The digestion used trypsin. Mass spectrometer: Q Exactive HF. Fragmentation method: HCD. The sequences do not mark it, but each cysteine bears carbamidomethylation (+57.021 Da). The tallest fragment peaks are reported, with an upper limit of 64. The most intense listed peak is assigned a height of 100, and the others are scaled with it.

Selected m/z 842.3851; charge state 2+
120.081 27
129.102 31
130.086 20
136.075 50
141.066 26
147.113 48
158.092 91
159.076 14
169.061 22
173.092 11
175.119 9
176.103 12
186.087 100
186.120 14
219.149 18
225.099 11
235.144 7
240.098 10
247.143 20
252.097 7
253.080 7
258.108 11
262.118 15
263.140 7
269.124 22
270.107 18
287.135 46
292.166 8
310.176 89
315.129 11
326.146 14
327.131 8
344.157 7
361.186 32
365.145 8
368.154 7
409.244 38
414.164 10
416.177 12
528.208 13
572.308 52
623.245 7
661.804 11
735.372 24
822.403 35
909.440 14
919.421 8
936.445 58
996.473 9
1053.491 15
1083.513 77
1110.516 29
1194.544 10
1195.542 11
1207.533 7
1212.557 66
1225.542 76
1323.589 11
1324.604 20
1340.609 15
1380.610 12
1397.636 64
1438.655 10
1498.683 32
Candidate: NATGQEFNSYYVYK (0.99)
Molecular formula: C77H106N18O25; Error: -1.2 ppm; Explained intensity: 80%; Cleavages seen: 12 of 13; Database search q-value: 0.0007; Observed mass: 1682.756 Da; Residues the ladder does not order: N1-A2
Matched peaks:
- b2, 186.087
- a2, 158.092
- y2, 310.176
- y8, 1083.513
- y9, 1212.557
- y11, 1397.636
- y7, 936.445
- y4, 572.308
- immonium Y, 136.075
- y1, 147.113
- b3, 287.135
- y3, 409.244
- y6, 822.403
- y12, 1498.683
- y1-H2O, 129.102
- immonium F, 120.081
- int TG-H2O, 141.066
- y5, 735.372
- b2-NH3, 169.061
- b3-H2O, 269.124
- y1-NH3, 130.086
- b3-NH3, 270.107
- y10, 1340.609
- int FN, 262.118
- b4-H2O, 326.146
- int TG, 159.076
- int NSYY, 528.208
- int TGQE, 416.177
- y11-NH3, 1380.610
- int AT, 173.092
- y10-NH3, 1323.589
- int QE, 258.108
- y9-H2O 13C, 1195.542
- y10-H2O^2, 661.804
- int GQE, 315.129
- int QE-H2O, 240.098
- int SYY, 414.164
- y9-H2O, 1194.544
- y2-H2O, 292.166
- y7-NH3, 919.421
- int NSY, 365.145
- b4-NH3, 327.131
- int YV-CO, 235.144
- b4, 344.157
- int YV, 263.140